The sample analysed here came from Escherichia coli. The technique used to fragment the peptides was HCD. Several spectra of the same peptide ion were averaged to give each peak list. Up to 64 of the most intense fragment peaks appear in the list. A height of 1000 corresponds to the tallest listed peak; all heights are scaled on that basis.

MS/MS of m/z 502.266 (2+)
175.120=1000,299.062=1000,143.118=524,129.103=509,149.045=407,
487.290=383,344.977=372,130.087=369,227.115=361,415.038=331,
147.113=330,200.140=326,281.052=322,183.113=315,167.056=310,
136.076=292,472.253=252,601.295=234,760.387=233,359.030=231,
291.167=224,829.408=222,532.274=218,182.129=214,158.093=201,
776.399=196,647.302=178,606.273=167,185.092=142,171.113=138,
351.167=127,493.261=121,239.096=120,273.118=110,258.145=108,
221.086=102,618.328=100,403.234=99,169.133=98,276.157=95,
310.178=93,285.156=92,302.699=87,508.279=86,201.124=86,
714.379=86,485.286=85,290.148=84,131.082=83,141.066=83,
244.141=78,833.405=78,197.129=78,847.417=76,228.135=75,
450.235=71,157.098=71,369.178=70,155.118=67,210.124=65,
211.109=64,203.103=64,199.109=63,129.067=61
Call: QVGTMPVGSK (prob. 98%)
Modifications: none
Chemical formula: C42H74N12O14S
Explained intensity: 23%
Bonds covered: 6 of 9
Species: Escherichia coli
Order not fixed by the main ion series: Q1-V2, P6-V7, G8-S9
Peak assignments:
129.103  y1-H2O
130.087  y1-NH3
147.113  y1
200.140  a2
210.124  b2-H2O
211.109  b2-NH3
228.135  b2
258.145  VGT internal
285.156  b3
291.167  y3
369.178  b4-NH3
487.290  y5
493.261  p-H2O 2+
618.328  y6
776.399  y8
Likely also present: SRLDEIDR (2+), giving y1 175.120, b2 244.141, y2 290.148, y3 403.234, b4 472.253, y4 532.274, b5 601.295, y5 647.302, b6 714.379, y6 760.387, b7 829.408